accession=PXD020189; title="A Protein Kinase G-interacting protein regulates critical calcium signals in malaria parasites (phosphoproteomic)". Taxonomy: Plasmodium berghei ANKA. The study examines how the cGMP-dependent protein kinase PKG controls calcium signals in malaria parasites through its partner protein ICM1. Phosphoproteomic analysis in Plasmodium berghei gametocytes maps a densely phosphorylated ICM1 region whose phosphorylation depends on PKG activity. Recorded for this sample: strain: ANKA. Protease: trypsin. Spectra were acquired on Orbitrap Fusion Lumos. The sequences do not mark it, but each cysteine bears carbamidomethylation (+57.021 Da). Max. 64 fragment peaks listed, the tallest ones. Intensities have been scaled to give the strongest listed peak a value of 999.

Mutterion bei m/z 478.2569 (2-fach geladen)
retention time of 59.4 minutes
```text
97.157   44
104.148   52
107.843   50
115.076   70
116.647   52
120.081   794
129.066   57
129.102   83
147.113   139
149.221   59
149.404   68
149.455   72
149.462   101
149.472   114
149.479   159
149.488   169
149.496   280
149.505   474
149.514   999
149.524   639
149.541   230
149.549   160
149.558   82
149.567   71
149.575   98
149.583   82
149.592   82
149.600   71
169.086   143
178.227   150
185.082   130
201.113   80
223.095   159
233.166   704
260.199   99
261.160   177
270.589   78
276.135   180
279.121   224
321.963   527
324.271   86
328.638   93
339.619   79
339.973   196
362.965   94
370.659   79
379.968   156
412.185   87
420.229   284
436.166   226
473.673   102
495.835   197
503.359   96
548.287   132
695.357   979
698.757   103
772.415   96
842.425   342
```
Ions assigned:
147.113  y(1) +K
260.199  y(2) +L
420.229  y(3) +C
548.287  y(4) +Q
695.357  y(5) +F
842.425  y(6) +F
261.160  b(2) +LF
129.102  y(1)-H2O
233.166  a(2)
436.166  int. FQC
120.081  immonium F
Assignment: LFFQCLK 99%
PTMs: only the fixed ones
Precursor error: -0.5 ppm
Share of listed intensity explained: 35%
Bonds covered: 6 of 6
Source protein: Serine esterase, putative (PBANKA_0931900, A0A509AK39)
Protein's organism: Plasmodium berghei
Order not shown by the fragments: none